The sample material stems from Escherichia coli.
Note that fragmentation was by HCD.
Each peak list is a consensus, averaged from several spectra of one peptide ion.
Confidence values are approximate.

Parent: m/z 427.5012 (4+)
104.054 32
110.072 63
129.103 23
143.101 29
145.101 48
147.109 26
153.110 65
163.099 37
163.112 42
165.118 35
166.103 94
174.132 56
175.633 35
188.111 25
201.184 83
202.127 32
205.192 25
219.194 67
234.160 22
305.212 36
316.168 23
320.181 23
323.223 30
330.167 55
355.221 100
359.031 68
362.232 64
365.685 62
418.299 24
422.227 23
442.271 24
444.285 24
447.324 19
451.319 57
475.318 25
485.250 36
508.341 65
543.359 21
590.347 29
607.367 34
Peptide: [iTRAQ8plex]-HGC[Carbamidomethyl]ALGSIVGK[iTRAQ8plex]
Chance of being right: 99%
PTMs: an iTRAQ 8-plex tag on the N-terminus, carbamidomethylation on C3 and an iTRAQ 8-plex tag on K11 | Elemental formula: C60[13C]14H127N21[15N]2O20S | Explained intensity: 25% | Source protein: Cell division protein FtsA (ftsA, P0ABH0) | Location: 261-271 | Organism: Escherichia coli | Order taken from the database: G2-C3, G6-V9
Peak annotations: y1 451.32, y2 508.34, b1 442.27, b3++ 330.17, b4++ 365.69, b5++ 422.23, b7-H2O++ 485.25, Imm-H 110.07, cleaved tag 305.21